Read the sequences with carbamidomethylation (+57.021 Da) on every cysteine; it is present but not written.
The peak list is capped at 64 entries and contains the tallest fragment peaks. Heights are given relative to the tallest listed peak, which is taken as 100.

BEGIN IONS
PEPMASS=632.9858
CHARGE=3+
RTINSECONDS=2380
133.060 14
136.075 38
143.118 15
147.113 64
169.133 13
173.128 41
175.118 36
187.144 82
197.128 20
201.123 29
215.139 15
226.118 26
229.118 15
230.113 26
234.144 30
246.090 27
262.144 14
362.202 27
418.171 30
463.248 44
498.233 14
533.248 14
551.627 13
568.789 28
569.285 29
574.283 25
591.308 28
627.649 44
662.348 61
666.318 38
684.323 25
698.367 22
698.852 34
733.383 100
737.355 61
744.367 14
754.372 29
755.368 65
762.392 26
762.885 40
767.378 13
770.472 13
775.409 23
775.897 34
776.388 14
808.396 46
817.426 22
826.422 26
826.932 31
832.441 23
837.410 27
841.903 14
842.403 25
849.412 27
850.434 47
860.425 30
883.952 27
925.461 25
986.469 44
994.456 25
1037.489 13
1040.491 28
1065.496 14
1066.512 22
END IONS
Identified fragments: 147.11: y1, 234.14: y2, 362.20: y4, 463.25: y5, 591.31: y6, 662.35: y7, 733.38: y8, 832.44: y9, 1040.49: y11, 698.37: y14^2, 762.39: y15^2, 826.42: y16^2, 246.09: b2, 744.37: b6, 994.46: b8, 1065.50: b9, 533.25: b9^2, 574.28: y6-17, 568.79: y12-17^2, 817.43: y16-18^2, 230.11: int(TGA)
ID: MNKQELIDAVAAQTGASK + a sodium ion in place of a proton (+21.982 Da) (site open)
Match probability: 90%
Other contenders: none in contention

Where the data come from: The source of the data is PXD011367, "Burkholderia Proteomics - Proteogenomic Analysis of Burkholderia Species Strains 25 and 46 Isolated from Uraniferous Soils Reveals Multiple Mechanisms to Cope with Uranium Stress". Organism(s): Burkholderia sp. H5.7(2011). Experimental condition: strain: SRS-46; genome: SAMN08567954; material: cells; treatment: uranyl nitrate; dose: 1000 µM uranium; time: 1 day; medium: 4 M medium with 0.04% yeast extract. Digestion was done with trypsin. Acquisition was done on Q Exactive.